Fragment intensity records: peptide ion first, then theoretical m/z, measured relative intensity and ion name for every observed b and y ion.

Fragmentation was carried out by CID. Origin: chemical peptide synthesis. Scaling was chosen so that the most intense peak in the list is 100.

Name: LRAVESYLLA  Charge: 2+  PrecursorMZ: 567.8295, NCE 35
203.139 5 y2
270.192 1 b2
285.174 1 b5 2+
316.223 2 y3
341.230 1 b3
410.222 2 b7 2+
440.298 2 b4
466.764 15 b8 2+
479.286 3 y4
511.287 2 y9 2+
523.306 100 b9 2+
656.373 1 b6
695.361 1 y6
794.429 1 y7
819.436 4 b7
865.467 1 y8
932.520 18 b8
1021.568 1 y9
1045.604 1 b9

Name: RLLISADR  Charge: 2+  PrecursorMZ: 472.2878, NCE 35
175.119 40 y1
270.192 1 b2
281.153 1 y5 2+
290.146 1 y2
292.200 1 b5 2+
327.719 1 b6 2+
361.183 1 y3
383.277 4 b3
385.232 1 b7 2+
394.237 1 y7 2+
448.215 5 y4
496.361 9 b4
561.299 6 y5
583.393 5 b5
654.430 9 b6
674.383 12 y6
769.457 100 b7
787.467 23 y7

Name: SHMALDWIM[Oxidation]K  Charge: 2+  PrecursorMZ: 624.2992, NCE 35
225.098 48 b2
294.148 13 y2
328.147 3 b6 2+
354.673 6 y5 2+
356.139 49 b3
407.232 11 y3
411.215 2 y6 2+
421.187 5 b7 2+
427.176 23 b4
512.254 5 y8 2+
540.260 19 b5
551.246 12 b9 2+
580.783 22 y9 2+
593.312 72 y4
655.287 33 b6
708.339 28 y5
821.423 32 y6
841.366 14 b7
892.460 69 y7
954.450 17 b8
1023.500 100 y8
1101.486 17 b9

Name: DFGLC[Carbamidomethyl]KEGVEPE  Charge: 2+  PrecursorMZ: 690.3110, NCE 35
245.113 43 y2
263.103 3 b2
320.124 9 b3
361.171 1 b6 2+
374.156 7 y3
394.195 1 y7 2+
433.208 7 b4
454.203 1 b8 2+
473.224 1 y4
474.211 1 y8 2+
503.737 1 b9 2+
530.246 3 y5
530.753 3 y9 2+
559.263 9 y10 2+
568.258 2 b10 2+
593.239 6 b5
616.784 6 b11 2+
632.798 3 y11 2+
659.288 4 y6
721.334 2 b6
787.383 9 y7
850.376 4 b7
907.398 2 b8
947.414 24 y8
1006.466 32 b9
1060.498 1 y9
1117.519 7 y10
1135.509 100 b10
1232.562 1 b11
1264.588 1 y11

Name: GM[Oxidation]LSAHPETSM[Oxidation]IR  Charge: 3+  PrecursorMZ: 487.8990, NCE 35
175.119 1 y1
205.064 11 b2
218.123 1 y3 2+
288.203 1 y2
307.142 1 b6 2+
312.163 1 y5 2+
318.148 5 b3
376.684 1 y6 2+
405.180 2 b4
420.189 1 b8 2+
425.210 6 y7 2+
435.238 1 y3
470.713 1 b9 2+
476.217 2 b5
493.740 1 y8 2+
514.229 1 b10 2+
522.270 1 y4
529.258 8 y9 2+
572.774 40 y10 2+
587.747 1 b11 2+
613.276 2 b6
623.318 1 y5
629.316 100 y11 2+
644.289 1 b12 2+
702.834 1 y12 2+
710.329 1 b7
752.361 1 y6
839.372 1 b8
849.413 1 y7
940.419 1 b9
986.472 1 y8
1027.451 1 b10

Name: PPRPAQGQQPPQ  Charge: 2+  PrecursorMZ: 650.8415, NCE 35
195.113 1 b2
244.129 17 y2
324.185 3 b6 2+
341.182 65 y3
351.214 5 b3
416.725 1 b8 2+
448.267 1 b4
469.241 1 y4
480.754 8 b9 2+
519.304 2 b5
529.281 15 b10 2+
553.789 1 y10 2+
577.807 5 b11 2+
597.299 1 y5
602.315 7 y11 2+
647.362 1 b6
654.321 1 y6
704.384 1 b7
782.379 1 y7
832.442 12 b8
853.416 1 y8
950.469 7 y9
960.501 100 b9
1057.554 2 b10
1106.570 1 y10
1203.623 1 y11

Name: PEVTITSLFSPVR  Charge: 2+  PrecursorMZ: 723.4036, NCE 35
227.103 11 b2
274.187 1 y2
326.171 19 b3
359.716 1 y6 2+
371.240 16 y3
427.219 10 b4
458.272 51 y4
510.298 1 y9 2+
540.303 17 b5
605.341 55 y5
610.356 1 y11 2+
641.350 9 b6
674.877 1 y12 2+
718.425 12 y6
728.383 1 b7
805.457 41 y7
841.467 9 b8
906.504 100 y8
988.535 18 b9
1019.588 20 y9
1075.567 10 b10
1120.636 35 y10
1172.620 1 b11
1219.704 25 y11
1271.688 5 b12
1348.747 2 y12

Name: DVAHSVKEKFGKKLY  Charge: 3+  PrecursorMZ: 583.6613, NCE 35
182.081 15 y1
212.103 1 b4 2+
212.134 1 y3 2+
215.103 11 b2
276.181 1 y4 2+
286.140 3 b3
295.165 9 y2
304.692 1 y5 2+
305.153 1 b6 2+
369.201 1 b7 2+
378.226 8 y6 2+
423.199 15 b4
423.260 15 y3
433.722 4 b8 2+
442.274 17 y7 2+
497.769 40 b9 2+
506.795 29 y8 2+
510.231 6 b5
551.355 7 y4
570.842 14 y9 2+
599.814 4 b11 2+
608.377 16 y5
609.299 9 b6
620.377 16 y10 2+
663.862 72 b12 2+
663.893 72 y11 2+
727.909 32 b13 2+
732.422 63 y12 2+
737.394 7 b7
755.445 25 y6
767.941 100 y13 2+
784.451 49 b14 2+
817.475 1 y14 2+
866.437 4 b8
883.540 5 y7
994.532 2 b9
1012.583 2 y8
1140.678 1 y9
1141.600 1 b10
1198.621 1 b11
1239.746 1 y10
1326.716 1 b12
1326.778 1 y11

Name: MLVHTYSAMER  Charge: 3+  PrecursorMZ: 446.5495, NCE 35
175.119 35 y1
218.105 7 y3 2+
241.133 1 b4 2+
245.132 27 b2
253.623 1 y4 2+
291.657 5 b5 2+
297.139 7 y5 2+
304.162 12 y2
373.189 19 b6 2+
416.705 22 b7 2+
429.195 58 y7 2+
452.223 1 b8 2+
497.724 74 y8 2+
506.239 100 y4
547.258 75 y9 2+
582.265 24 b10 2+
582.307 24 b5
593.271 26 y5
603.800 80 y10 2+
745.370 11 b6
756.334 2 y6
832.402 2 b7
857.382 2 y7
903.439 1 b8

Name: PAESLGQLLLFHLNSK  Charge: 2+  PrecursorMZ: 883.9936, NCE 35
298.140 15 b3
348.188 15 y3
385.172 9 b4
461.272 19 y4
486.287 2 y8 2+
498.256 10 b5
555.277 5 b6
598.331 57 y5
606.859 3 y10 2+
635.369 6 y11 2+
683.336 18 b7
710.403 8 b13 2+
735.427 23 y13 2+
745.399 90 y6
767.425 12 b14 2+
796.420 37 b8
799.949 30 y14 2+
810.941 22 b15 2+
835.467 17 y15 2+
858.483 87 y7
909.504 35 b9
971.567 72 y8
1022.588 40 b10
1084.651 51 y9
1169.656 30 b11
1212.710 24 y10
1269.731 100 y11
1306.715 31 b12
1382.815 16 y12
1419.799 26 b13
1469.848 16 y13
1533.842 8 b14
1598.890 3 y14
1620.874 2 b15
1669.927 1 y15

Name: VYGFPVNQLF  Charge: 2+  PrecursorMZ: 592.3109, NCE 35
166.086 1 y1
263.139 6 b2
279.170 5 y2
320.160 9 b3
407.229 6 y3
467.229 59 b4
521.272 22 y4
564.282 15 b5
620.340 2 y5
663.350 25 b6
717.393 100 y6
777.393 7 b7
864.461 1 y7
905.452 20 b8
921.483 3 y8
1018.536 33 b9

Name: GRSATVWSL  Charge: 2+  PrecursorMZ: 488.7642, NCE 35
214.130 1 b2
219.134 53 y2
237.127 1 b5 2+
286.661 1 b6 2+
301.162 1 b3
372.199 3 b4
379.701 12 b7 2+
405.213 58 y3
423.217 100 b8 2+
460.253 5 y8 2+
473.247 9 b5
504.282 5 y4
572.315 69 b6
605.329 2 y5
676.366 1 y6
758.394 95 b7
763.398 2 y7
845.426 25 b8

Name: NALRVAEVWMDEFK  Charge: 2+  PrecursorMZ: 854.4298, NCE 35
294.181 27 y2
299.171 3 b3
423.224 18 y3
427.248 3 b8 2+
455.272 9 b4
477.723 1 y7 2+
520.288 6 b9 2+
538.251 15 y4
542.244 1 y8 2+
554.341 6 b5
585.808 3 b10 2+
625.378 16 b6
627.297 1 y10 2+
643.322 4 b11 2+
669.291 22 y5
705.348 3 y11 2+
707.843 4 b12 2+
754.421 100 b7
761.890 5 y12 2+
781.377 7 b13 2+
855.371 1 y6
954.439 31 y7
1039.568 51 b9
1083.482 11 y8
1154.519 15 y9
1170.609 41 b10
1253.587 13 y10
1285.636 92 b11
1409.688 4 y11
1414.678 92 b12
1522.772 1 y12
1561.747 31 b13